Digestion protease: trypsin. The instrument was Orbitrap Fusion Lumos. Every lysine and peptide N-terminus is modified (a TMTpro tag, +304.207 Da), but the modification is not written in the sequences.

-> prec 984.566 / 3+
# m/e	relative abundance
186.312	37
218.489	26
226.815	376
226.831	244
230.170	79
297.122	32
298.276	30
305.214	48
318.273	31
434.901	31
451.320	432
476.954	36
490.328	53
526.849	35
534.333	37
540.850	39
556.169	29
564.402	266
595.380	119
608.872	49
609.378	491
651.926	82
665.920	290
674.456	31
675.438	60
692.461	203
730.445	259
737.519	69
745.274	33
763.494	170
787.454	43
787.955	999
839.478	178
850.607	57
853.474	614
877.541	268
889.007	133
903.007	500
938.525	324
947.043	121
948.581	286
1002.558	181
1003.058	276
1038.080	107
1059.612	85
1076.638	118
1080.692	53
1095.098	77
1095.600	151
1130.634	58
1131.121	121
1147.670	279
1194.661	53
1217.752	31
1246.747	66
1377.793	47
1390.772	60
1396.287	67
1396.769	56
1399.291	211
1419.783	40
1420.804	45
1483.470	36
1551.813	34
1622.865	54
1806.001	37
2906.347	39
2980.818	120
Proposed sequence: KIETHLEDMVAQANAQLK
P(correct): 0.99
Modifications: only the fixed ones; Molecular formula: C111[13C]21H222N28[15N]6O38S; Calculated mass: 2950.6732 Da; Matched intensity: 72%; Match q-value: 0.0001; Observed mass: 2950.676 Da
Marked peaks:
305.214: intact tag
451.320: y1
490.328: b3^2+
540.850: b4^2+
564.402: y2
609.378: b5^2+
665.920: b6^2+
674.456: y3-H2O
675.438: y3-NH3
692.461: y3
730.445: b7^2+
737.519: b1
763.494: y4
787.955: b8^2+
850.607: b2
853.474: b9^2+
877.541: y5
903.007: b10^2+
938.525: b11^2+
948.581: y6
1002.558: b12^2+
1003.058: b12^2+ isotope
1038.080: b13^2+
1059.612: y7-NH3
1076.638: y7
1080.692: b4
1095.098: b14^2+
1095.600: b14^2+ isotope
1130.634: b15^2+
1147.670: y8
1194.661: b16^2+
1217.752: b5
1246.747: y9
1377.793: y10